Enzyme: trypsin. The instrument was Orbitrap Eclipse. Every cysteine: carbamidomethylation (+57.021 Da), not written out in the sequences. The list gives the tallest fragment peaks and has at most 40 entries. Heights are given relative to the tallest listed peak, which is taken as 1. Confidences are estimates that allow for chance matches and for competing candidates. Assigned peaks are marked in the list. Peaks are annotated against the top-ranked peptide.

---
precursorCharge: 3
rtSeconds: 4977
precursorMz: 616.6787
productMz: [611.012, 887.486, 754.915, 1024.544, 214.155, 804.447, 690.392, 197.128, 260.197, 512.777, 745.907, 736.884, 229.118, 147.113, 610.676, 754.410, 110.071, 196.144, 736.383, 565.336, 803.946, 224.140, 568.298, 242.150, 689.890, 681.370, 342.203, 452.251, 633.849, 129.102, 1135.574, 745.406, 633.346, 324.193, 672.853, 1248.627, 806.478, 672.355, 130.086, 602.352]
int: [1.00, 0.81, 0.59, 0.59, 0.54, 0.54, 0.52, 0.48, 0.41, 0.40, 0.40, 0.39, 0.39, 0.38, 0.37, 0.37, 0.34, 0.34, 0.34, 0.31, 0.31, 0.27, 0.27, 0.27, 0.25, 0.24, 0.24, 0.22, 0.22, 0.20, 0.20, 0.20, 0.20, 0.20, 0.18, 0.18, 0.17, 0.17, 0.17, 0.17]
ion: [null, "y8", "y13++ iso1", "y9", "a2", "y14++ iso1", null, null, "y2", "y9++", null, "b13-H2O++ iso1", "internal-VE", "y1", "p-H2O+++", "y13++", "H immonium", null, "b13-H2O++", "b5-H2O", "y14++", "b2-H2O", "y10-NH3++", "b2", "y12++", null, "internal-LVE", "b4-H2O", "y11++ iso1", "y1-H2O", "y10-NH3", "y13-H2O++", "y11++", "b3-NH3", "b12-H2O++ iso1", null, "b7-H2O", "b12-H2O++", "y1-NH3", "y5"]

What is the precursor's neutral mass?
Computed: 1847.014 Da. Method: (m/z − 1.00728) × 3.

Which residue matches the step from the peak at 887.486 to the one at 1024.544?
The residue matching the gap of 137.058 is histidine (H), residue mass 137.059.

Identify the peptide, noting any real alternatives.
{"QLVEIIQHGLDDQVLK": 0.99}